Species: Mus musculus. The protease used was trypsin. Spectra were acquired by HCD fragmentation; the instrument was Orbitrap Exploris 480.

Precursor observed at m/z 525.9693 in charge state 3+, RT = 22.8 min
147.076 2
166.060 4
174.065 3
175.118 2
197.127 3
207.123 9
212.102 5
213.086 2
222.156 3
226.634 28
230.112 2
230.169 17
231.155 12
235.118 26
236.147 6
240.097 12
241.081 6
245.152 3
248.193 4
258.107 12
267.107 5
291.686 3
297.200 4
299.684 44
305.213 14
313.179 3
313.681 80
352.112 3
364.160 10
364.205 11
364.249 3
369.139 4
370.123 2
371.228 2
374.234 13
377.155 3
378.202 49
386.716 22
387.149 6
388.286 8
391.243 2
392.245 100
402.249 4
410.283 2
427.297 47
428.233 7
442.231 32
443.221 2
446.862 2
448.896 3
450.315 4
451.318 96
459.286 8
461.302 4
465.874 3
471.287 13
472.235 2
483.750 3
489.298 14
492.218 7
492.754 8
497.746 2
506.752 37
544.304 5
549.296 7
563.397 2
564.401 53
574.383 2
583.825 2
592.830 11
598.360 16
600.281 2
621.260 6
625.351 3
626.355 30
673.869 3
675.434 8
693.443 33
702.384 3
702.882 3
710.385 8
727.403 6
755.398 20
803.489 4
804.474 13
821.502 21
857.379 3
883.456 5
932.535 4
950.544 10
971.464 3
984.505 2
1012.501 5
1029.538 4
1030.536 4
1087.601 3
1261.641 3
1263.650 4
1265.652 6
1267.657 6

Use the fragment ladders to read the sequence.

With m/z 525.9693 and charge 3+, the precursor has a neutral mass of 1574.886 Da.

Start at 19.018 (water plus a proton) and follow the y series from the C-terminus:
y1 451.318: +432.300 = K(+304.21)
y2 564.401: +113.083 = L/I
y3 693.443: +129.042 = E
y4 821.502: +128.059 = Q
y5 950.544: +129.042 = E
y6 1087.601: +137.057 = H
The whole peptide (MH+) lies 488.29 above the last y ion, matching a gap that could be P + S, after taking off the terminal +304.21

b ions, from the N-terminus, starting at a proton (1.007):
b1 392.245: +391.238 = S with the terminal +304.21
b2 489.298: +97.053 = P
b3 626.355: +137.057 = H
b4 755.398: +129.043 = E
b5 883.456: +128.058 = Q
b6 1012.501: +129.045 = E
The last b ion falls 545.38 short of MH+ minus water, which corresponds to a gap that could be K(+304.21) + L/I

The matched sequence, [TMTpro]-SPHEQEIK[TMTpro], has a theoretical mass of 1574.891 Da. The masses do not tell L from I, so that choice is not read from the ladders.

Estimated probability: 99%
Fragment annotation: 392.245 b1, 451.318 y1, 313.681 b3(2+), 564.401 y2, 378.202 b4(2+), 506.752 b6(2+), 693.443 y3, 442.231 b5(2+), 626.355 b3, 235.118 PH internal, 821.502 y4, 755.398 b4, 598.360 a3, 305.213 intact tag, 489.298 b2, 804.474 y4-NH3, 471.287 b2-H2O, 240.097 EQ-H2O internal, 258.107 EQ internal, 592.830 y7(2+), 364.160 PHE internal, 950.544 y5, 207.123 PH-CO internal, 675.434 y3-H2O, 492.218 PHEQ internal, 727.403 a4, 621.260 PHEQE internal, 387.149 EQE internal, 544.304 y6(2+), 883.456 b5, 267.107 HE internal, 1012.501 b6, 369.139 EQE-H2O internal, 932.535 y5-H2O, 803.489 y4-H2O, 461.302 a2, 402.249 y4-H2O(2+), 364.249 a1, 1087.601 y6, 583.825 y7-H2O(2+), 497.746 b6-H2O(2+), 230.112 EQ-CO internal, 984.505 a6